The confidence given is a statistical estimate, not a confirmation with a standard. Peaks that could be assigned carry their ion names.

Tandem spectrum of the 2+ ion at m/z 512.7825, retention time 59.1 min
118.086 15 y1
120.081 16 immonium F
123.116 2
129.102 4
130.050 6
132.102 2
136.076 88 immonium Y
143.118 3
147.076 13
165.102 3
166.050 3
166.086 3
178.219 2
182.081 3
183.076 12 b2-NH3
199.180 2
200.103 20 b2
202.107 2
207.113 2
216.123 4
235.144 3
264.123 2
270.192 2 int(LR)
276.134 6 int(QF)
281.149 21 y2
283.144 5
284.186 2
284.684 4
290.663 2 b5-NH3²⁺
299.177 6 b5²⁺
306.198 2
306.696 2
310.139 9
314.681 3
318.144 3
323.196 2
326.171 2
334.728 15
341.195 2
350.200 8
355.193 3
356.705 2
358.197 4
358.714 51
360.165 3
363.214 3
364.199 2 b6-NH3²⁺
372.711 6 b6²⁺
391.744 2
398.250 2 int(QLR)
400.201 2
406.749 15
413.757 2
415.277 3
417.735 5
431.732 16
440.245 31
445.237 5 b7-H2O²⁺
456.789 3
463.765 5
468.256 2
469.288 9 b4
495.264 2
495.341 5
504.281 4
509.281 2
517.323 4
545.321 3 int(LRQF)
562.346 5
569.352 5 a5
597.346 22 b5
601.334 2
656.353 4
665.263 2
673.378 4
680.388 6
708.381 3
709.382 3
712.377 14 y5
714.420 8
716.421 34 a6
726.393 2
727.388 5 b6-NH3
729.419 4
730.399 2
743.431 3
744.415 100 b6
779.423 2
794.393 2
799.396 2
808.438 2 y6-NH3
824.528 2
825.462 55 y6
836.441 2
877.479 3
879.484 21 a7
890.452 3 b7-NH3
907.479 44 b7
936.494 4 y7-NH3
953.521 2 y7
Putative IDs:
1. AQLRQFYV (99%)
Formula: C48H73N13O12
Mass error: +0.3 ppm
Backbone bonds with an ion: 7 of 7
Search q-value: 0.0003
Protein: Coagulation factor V (F5, P12259)
Residues: 29-36
Neutral mass: 1023.550 Da
Order not shown by the fragments: none

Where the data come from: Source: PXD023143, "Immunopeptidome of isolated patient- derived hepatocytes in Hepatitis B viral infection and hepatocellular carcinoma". The sample originates from Homo sapiens. Experimental condition: extract: HLA-I bound peptides (immunoprecipitation). Keep in mind that nobody digested this sample with a protease before measuring it. Acquisition details: instrument Orbitrap Fusion Lumos, fragmentation HCD.